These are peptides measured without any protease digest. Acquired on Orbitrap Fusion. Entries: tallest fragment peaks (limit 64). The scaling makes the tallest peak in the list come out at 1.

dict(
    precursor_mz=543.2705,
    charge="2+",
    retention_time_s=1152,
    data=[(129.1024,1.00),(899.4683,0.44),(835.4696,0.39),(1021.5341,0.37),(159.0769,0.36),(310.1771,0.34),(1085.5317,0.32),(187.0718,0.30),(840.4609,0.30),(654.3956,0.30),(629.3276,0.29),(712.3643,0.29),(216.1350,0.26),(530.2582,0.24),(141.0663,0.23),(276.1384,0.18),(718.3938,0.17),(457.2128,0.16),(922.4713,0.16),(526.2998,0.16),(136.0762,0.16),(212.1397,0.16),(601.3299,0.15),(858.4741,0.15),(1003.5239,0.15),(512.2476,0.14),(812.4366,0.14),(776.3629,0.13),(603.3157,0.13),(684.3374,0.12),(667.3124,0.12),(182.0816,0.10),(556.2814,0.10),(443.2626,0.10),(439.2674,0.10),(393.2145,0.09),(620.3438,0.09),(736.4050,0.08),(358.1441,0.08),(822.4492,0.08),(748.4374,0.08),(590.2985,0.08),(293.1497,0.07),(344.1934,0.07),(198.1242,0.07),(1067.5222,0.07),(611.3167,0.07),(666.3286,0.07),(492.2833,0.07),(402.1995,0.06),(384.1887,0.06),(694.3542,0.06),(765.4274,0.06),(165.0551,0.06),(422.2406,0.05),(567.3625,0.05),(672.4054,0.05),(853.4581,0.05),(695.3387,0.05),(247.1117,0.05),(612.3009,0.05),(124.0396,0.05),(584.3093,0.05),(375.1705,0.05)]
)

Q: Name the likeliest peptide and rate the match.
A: GESKQVM[+15.9949]KY, probability 99%

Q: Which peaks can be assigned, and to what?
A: 136.0762 immonium Y, 159.0769 a2, 182.0816 y1, 187.0718 b2, 293.1497 y2-NH3, 310.1771 y2, 344.1934 int. SKQ, 375.1705 int. QVM[+15.9949], 384.1887 b4-H2O, 393.2145 y3-CH4SO, 402.1995 b4, 443.2626 int. SKQV, 457.2128 y3, 492.2833 y4-CH4SO, 512.2476 b5-H2O, 530.2582 b5, 556.2814 y4, 601.3299 a6, 611.3167 b6-H2O, 612.3009 b6-NH3, 620.3438 y5-CH4SO, 629.3276 b6, 667.3124 y5-NH3, 684.3374 y5, 712.3643 b7-CH4SO, 748.4374 y6-CH4SO, 776.3629 b7, 812.4366 y6, 835.4696 y7-CH4SO, 840.4609 b8-CH4SO, 899.4683 y7, 1085.5317 precursor

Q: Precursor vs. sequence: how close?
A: The calculated value is m/z 543.2684, and the resulting error is +3.8 ppm.

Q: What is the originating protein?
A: Utrophin (UTRN, P46939), residues 2081 to 2089.

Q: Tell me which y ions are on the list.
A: y1, y2, y3, y4, y5, y6 and y7.